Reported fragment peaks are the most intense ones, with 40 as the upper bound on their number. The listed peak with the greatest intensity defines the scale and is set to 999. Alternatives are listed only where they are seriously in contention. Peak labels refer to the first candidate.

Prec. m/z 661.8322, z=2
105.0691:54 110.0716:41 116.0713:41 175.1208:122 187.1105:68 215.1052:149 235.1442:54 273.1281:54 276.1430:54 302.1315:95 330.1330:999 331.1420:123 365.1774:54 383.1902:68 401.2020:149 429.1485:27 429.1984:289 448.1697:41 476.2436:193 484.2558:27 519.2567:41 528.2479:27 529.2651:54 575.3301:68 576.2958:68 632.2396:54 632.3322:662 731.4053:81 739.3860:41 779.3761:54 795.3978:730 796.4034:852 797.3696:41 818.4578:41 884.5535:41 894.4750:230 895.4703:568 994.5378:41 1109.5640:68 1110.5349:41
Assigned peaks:
175.1208 → y_1
476.2436 → y_4
632.3322 → y_6
795.3978 → y_7
894.4750 → y_8
215.1052 → b_2
330.1330 → b_3
429.1984 → b_4
187.1105 → a_2
302.1315 → a_3
401.2020 → a_4
Top candidate: VDDVVYGVSVDR
Confidence: 0.99
Elemental formula: C57H91N15O21
Error: -1.2 ppm
Residues whose order the peaks leave open: V1-D2, G7-V8, S9-D11

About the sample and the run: The proteins had been digested by trypsin. The data come from TripleTOF 5600.